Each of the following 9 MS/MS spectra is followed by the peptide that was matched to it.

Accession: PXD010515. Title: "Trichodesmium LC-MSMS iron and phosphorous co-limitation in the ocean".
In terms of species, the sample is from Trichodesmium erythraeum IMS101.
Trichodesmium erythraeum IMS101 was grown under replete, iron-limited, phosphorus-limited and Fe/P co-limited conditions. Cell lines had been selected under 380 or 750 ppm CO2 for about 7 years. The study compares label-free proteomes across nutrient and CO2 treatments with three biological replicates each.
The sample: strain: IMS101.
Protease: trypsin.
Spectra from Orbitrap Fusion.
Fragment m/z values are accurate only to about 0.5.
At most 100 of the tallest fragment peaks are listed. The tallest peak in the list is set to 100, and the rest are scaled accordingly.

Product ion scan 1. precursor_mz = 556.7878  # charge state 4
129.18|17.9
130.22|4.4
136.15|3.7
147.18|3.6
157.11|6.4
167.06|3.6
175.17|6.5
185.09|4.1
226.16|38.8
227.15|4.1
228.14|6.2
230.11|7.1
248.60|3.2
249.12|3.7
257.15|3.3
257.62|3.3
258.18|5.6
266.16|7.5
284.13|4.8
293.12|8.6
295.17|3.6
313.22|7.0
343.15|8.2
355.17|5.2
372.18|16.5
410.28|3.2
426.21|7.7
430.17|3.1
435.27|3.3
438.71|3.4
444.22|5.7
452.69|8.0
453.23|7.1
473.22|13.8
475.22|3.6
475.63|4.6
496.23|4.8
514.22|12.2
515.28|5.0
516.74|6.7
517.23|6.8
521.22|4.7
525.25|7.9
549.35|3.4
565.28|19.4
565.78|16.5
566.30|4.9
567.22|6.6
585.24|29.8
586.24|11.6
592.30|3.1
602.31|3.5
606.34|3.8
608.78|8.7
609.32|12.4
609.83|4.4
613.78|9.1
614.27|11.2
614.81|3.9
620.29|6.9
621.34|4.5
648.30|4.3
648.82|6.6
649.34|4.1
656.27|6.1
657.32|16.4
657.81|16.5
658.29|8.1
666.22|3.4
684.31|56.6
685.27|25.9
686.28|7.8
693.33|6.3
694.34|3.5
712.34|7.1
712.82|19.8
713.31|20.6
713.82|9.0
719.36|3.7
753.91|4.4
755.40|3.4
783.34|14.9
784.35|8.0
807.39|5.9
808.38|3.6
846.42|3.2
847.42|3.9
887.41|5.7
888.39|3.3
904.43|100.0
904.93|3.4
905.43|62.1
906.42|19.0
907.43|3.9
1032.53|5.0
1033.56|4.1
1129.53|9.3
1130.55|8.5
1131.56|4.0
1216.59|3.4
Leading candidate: HQM(+15.99)TAVVQPSPKPNSGNFLR, probability 99%
Neutral mass: 2223.122 Da
Peaks accounted for: 157.11 [y1-H2O] | 175.17 [y1] | 249.12 [b2-NH3] | 266.16 [b2] | 293.12 [b5++] | 343.15 [b6++] | 435.27 [y3] | 473.22 [b13+++] | 496.23 [b4-H2O] | 514.22 [b4] | 515.28 [b4 M+1] | 549.35 [y4] | 565.28 [y10++] | 567.22 [b5-H2O] | 585.24 [b5] | 586.24 [b5 M+1] | 606.34 [y5] | 609.32 [y11++] | 657.81 [y12++] | 684.31 [b6] | 685.27 [b6 M+1] | 693.33 [y6] | 694.34 [y6 M+1] | 712.82 [y13-NH3++ or y13-H2O++] | 783.34 [b7] | 784.35 [b7 M+1] | 807.39 [y7] | 808.38 [y7 M+1] | 904.43 [y8] | 1032.53 [y9] | 1033.56 [y9 M+1] | 1129.53 [y10] | 1130.55 [y10 M+1] | 1216.59 [y11]

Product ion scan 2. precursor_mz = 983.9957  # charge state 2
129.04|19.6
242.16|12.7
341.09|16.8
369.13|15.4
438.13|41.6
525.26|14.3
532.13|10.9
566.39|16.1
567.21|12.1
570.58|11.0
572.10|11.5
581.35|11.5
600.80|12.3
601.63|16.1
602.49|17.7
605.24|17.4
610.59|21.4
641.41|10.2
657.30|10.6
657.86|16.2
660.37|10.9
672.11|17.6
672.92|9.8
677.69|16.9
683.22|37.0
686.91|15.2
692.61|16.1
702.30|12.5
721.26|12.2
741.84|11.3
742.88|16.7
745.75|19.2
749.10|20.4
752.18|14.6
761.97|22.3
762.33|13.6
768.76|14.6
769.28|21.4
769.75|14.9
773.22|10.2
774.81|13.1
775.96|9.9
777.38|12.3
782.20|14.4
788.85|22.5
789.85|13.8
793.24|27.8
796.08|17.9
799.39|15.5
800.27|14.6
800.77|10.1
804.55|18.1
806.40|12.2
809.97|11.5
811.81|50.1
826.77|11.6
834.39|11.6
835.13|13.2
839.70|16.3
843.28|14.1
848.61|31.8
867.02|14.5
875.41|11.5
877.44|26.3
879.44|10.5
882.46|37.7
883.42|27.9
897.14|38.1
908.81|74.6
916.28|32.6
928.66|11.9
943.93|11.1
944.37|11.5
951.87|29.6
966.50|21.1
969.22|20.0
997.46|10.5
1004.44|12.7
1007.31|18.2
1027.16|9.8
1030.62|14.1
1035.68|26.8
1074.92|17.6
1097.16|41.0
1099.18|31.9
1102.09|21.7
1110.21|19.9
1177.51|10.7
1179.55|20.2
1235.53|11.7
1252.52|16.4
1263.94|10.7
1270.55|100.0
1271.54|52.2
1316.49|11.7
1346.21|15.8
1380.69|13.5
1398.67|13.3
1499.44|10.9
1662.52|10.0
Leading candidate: (-17.03)-QSAVSLKPSNSSPASPPSSR, probability 90%
Neutral mass: 1965.977 Da
Peaks accounted for: 242.16 [a3] | 341.09 [a4] | 369.13 [b4] | 438.13 [b5-H2O] | 525.26 [y5-H2O] | 777.38 [b8-NH3] | 897.14 [b19++] | 928.66 [y19++] | 1270.55 [y13] | 1271.54 [y13 M+1] | 1380.69 [y14-H2O] | 1398.67 [y14]

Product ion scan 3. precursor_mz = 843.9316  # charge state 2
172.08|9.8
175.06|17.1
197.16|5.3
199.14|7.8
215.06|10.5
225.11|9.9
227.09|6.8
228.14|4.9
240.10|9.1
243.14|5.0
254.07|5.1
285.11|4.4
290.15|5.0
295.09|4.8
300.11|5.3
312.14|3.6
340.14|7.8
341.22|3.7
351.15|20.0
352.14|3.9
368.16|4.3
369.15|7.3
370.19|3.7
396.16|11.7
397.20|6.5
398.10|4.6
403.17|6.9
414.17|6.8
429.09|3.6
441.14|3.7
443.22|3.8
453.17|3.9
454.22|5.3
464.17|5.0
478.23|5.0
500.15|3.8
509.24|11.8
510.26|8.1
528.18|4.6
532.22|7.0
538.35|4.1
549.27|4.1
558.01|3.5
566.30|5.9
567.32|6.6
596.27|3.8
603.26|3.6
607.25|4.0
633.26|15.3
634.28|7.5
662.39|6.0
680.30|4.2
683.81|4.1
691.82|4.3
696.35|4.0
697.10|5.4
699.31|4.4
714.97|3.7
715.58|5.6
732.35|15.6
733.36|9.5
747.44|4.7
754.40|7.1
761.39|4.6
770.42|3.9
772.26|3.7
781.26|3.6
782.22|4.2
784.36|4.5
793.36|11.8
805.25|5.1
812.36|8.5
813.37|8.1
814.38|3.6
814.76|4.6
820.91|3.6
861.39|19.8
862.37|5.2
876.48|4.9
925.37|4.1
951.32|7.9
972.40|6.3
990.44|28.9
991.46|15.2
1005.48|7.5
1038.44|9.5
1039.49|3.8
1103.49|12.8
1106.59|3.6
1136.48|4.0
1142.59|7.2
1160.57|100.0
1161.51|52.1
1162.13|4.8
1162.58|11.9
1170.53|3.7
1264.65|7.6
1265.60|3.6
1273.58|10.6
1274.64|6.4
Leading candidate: ELGNIGLEEVTEIDR, probability 99%
Neutral mass: 1685.849 Da
Peaks accounted for: 175.06 [y1] | 215.06 [a2] | 225.11 [b2-H2O] | 243.14 [b2] | 290.15 [y2] | 300.11 [b3] | 396.16 [b4-H2O] | 403.17 [y3] | 414.17 [b4] | 509.24 [b5-H2O] | 532.22 [y4] | 566.30 [b6-H2O] | 567.32 [b6-NH3] | 633.26 [y5] | 634.28 [y5 M+1] | 680.30 [b7-NH3] | 732.35 [y6] | 733.36 [y6 M+1] | 861.39 [y7] | 862.37 [y7 M+1] | 972.40 [y8-H2O] | 990.44 [y8] | 991.46 [y8 M+1] | 1103.49 [y9] | 1142.59 [y10-H2O] | 1160.57 [y10] | 1161.51 [y10 M+1] | 1273.58 [y11] | 1274.64 [y11 M+1]

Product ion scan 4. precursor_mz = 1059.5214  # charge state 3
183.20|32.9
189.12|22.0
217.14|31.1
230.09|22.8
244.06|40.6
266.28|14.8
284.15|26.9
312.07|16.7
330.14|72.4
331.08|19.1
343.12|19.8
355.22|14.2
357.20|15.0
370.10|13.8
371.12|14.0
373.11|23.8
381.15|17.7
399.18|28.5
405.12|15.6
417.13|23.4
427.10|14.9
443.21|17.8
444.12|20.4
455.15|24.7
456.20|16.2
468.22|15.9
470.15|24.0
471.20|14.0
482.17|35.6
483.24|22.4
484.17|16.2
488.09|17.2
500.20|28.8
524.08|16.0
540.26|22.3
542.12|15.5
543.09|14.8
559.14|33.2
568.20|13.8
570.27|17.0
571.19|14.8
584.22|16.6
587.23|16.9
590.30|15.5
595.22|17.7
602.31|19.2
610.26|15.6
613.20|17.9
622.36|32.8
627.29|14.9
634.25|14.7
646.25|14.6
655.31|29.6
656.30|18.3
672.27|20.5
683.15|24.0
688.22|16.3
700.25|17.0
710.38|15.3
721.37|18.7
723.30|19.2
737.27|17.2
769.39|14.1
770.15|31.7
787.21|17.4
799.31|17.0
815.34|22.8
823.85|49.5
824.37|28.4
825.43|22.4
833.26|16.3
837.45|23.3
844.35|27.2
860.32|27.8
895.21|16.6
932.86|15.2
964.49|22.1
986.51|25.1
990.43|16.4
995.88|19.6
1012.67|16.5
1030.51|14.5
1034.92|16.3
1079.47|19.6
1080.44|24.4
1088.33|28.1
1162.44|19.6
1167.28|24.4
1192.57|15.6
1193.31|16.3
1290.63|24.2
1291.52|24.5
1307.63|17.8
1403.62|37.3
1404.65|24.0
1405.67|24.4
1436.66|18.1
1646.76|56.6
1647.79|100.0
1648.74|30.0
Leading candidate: TDISTIDIDNEEAIPIEDLDNLDHQLPK, probability 99%
Neutral mass: 3175.542 Da
Peaks accounted for: 189.12 [a2] | 217.14 [b2] | 244.06 [y2] | 312.07 [b3-H2O or y5++] | 330.14 [b3] | 357.20 [y3] | 399.18 [b4-H2O] | 417.13 [b4] | 468.22 [y4-NH3] | 500.20 [b5-H2O] | 540.26 [y9++] | 613.20 [b6-H2O] | 622.36 [y5] | 737.27 [y6] | 823.85 [y14++] | 964.49 [y8] | 1079.47 [y9] | 1088.33 [b10] | 1192.57 [y10] | 1290.63 [y11-NH3] | 1291.52 [y11-NH3 M+1] | 1307.63 [y11] | 1436.66 [y12] | 1646.76 [y14]

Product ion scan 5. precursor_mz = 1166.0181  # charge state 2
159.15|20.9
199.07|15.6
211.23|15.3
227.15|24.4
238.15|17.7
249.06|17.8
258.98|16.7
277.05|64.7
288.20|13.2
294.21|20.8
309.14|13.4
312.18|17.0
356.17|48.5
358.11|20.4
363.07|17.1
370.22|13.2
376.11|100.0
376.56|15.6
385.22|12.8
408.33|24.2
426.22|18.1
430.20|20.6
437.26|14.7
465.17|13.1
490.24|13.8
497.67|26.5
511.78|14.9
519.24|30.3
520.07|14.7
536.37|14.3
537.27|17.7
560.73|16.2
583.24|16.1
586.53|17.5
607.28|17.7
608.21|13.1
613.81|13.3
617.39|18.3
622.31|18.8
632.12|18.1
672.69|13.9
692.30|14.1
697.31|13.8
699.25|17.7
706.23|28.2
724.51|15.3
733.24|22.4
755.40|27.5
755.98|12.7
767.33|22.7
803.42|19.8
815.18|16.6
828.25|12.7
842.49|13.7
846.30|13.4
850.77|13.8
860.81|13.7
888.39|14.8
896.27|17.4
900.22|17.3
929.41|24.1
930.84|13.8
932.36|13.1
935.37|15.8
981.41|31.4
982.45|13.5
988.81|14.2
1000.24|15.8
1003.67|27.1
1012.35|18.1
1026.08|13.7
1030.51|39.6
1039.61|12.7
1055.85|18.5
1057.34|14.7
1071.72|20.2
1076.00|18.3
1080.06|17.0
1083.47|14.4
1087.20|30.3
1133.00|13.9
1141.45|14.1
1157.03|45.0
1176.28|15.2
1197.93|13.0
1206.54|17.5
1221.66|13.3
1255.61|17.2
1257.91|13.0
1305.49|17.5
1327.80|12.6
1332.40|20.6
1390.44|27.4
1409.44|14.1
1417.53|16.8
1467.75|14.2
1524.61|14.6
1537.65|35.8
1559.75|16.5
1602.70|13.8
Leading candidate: M(+15.99)EVPEEPIWEGTAM(+15.99)YQNFK, probability 99%
Neutral mass: 2330.022 Da
Peaks accounted for: 159.15 [Imm-W] | 249.06 [a2] | 258.98 [b2-H2O] | 277.05 [b2] | 294.21 [y2] | 358.11 [b3-H2O] | 376.11 [b3] | 408.33 [y3] | 519.24 [y4-NH3] | 536.37 [y4] | 699.25 [y5] | 828.25 [b7] | 846.30 [y6] | 1157.03 [precursor-H2O++] | 1390.44 [y11]

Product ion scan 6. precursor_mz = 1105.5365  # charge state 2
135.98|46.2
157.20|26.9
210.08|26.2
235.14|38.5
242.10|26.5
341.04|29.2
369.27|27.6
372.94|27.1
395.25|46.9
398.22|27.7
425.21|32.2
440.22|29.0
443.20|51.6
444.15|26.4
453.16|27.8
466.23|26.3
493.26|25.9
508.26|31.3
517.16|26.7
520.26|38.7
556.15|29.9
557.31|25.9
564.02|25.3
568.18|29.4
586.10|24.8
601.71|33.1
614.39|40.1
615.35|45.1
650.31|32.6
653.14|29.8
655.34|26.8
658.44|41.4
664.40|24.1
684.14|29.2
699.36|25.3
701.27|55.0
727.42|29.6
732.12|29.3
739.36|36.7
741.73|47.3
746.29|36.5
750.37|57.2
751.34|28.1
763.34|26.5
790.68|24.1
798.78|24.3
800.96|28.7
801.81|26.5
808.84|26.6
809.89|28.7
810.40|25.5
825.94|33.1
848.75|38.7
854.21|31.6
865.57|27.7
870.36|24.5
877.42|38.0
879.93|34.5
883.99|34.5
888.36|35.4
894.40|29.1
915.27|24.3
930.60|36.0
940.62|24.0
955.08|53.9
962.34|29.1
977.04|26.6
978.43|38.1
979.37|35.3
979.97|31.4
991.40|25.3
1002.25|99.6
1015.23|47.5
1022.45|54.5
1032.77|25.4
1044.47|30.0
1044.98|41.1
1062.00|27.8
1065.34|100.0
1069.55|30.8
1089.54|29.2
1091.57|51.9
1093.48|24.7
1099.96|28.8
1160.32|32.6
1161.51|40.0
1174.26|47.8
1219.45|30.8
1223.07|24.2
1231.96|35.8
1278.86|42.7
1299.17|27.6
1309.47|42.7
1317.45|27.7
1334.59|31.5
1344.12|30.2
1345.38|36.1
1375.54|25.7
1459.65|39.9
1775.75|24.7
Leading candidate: YASNPTDELKIEVEQQMSK, probability 90%
Neutral mass: 2209.058 Da
Peaks accounted for: 235.14 [b2] | 493.26 [y4] | 750.37 [y6] | 751.34 [y6 M+1] | 888.36 [y15++] | 978.43 [y8] | 991.40 [b9] | 1032.77 [b18++] | 1091.57 [y9] | 1219.45 [y10]

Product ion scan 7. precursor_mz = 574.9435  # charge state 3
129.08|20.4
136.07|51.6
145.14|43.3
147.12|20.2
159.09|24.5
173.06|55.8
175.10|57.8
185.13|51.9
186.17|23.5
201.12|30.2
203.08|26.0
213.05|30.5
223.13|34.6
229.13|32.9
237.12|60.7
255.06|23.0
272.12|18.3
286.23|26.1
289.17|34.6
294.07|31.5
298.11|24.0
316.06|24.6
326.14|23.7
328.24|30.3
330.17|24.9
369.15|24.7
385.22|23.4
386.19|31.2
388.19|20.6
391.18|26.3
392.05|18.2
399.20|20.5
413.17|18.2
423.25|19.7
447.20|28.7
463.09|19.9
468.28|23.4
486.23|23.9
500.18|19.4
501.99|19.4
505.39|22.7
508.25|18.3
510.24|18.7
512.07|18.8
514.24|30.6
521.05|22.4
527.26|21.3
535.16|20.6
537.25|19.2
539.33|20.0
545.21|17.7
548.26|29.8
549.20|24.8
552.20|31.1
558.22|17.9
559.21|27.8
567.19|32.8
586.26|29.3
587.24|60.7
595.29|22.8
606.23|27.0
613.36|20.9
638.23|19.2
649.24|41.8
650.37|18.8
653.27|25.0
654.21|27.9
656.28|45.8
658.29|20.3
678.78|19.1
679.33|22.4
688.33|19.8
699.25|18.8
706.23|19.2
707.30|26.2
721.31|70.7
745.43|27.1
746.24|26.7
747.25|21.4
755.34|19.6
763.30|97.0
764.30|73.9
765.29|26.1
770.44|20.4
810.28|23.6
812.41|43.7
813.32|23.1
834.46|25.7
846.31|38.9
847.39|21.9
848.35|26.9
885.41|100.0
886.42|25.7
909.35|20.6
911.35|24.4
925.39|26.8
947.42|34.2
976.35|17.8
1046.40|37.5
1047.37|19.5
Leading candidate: TAIVEVAEM(+15.99)GGTC(+57.02)VNR, probability 99%
Neutral mass: 1721.809 Da
Peaks accounted for: 145.14 [a2 or y2++] | 173.06 [b2] | 175.10 [y1] | 272.12 [y2-NH3] | 286.23 [b3] | 289.17 [y2] | 385.22 [b4] | 388.19 [y3] | 486.23 [a5] | 514.24 [b5] | 548.26 [y4] | 595.29 [b6-H2O] | 613.36 [b6] | 649.24 [y5] | 650.37 [y5 M+1] | 688.33 [y6-H2O] | 706.23 [y6] | 763.30 [y7]

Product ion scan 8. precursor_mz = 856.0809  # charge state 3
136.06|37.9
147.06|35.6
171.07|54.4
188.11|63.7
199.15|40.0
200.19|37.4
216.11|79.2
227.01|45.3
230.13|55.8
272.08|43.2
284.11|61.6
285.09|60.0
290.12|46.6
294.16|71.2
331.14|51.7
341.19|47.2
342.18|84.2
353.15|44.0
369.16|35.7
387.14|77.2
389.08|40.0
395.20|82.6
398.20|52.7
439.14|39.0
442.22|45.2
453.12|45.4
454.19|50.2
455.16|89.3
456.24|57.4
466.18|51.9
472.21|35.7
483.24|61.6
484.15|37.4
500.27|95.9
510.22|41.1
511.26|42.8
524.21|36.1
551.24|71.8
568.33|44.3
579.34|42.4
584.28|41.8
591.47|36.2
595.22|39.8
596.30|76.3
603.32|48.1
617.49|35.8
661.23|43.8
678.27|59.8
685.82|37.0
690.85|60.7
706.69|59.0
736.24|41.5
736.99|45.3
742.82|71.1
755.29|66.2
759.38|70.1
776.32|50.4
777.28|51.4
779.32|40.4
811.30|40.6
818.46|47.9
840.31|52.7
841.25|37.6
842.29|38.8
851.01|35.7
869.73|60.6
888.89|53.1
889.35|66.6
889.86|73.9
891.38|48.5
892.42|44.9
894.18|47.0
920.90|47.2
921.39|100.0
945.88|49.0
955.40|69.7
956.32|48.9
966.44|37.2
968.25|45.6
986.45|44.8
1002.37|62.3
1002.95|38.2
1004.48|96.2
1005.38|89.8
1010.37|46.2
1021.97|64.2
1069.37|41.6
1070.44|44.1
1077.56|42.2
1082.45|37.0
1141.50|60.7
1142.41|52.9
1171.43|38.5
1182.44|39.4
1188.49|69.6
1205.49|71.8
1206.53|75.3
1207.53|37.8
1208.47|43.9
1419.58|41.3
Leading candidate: NTGNLLIGYSVTQHLDGEC(+57.02)VTM(+15.99)K, probability 99%
Neutral mass: 2565.221 Da
Peaks accounted for: 136.06 [Imm-Y] | 147.06 [y1] | 188.11 [a2] | 216.11 [b2] | 294.16 [y2] | 387.14 [b4] | 395.20 [y3] | 500.27 [b5] | 617.49 [b12++] | 840.31 [y7] | 921.39 [y16++] | 955.40 [y8] | 956.32 [y8 M+1] | 1205.49 [y10]

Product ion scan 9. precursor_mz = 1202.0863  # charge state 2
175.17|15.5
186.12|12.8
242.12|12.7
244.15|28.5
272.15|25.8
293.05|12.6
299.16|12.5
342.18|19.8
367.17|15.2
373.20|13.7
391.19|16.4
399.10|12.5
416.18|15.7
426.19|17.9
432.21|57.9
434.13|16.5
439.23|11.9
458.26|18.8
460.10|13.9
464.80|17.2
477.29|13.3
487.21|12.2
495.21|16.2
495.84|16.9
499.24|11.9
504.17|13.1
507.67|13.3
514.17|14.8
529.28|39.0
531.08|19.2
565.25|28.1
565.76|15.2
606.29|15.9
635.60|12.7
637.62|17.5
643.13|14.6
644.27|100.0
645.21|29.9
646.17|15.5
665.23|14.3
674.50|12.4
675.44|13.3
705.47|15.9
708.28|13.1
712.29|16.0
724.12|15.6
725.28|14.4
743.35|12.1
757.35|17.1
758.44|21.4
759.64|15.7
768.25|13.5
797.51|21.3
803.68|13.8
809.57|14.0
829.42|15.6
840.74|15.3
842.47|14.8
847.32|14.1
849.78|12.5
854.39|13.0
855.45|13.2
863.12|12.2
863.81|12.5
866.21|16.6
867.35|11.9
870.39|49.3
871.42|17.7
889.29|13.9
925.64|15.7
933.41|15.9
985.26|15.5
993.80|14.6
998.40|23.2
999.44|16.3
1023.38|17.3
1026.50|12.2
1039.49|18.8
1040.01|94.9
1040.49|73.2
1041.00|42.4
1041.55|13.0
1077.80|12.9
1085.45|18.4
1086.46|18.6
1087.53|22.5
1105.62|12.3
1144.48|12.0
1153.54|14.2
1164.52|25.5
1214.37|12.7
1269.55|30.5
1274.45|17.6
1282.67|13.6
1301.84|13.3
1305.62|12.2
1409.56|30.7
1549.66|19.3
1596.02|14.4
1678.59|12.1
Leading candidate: FTTQYSSGYVALSQLIPDC(+57.02)PR, probability 99%
Neutral mass: 2402.158 Da
Peaks accounted for: 175.17 [y1] | 272.15 [y2] | 432.21 [y3] | 460.10 [b4-H2O] | 644.27 [y5] | 645.21 [y5 M+1] | 757.35 [y6] | 854.39 [b8-H2O] | 870.39 [y7] | 871.42 [y7 M+1] | 998.40 [y8] | 999.44 [y8 M+1] | 1085.45 [y9] | 1269.55 [y11]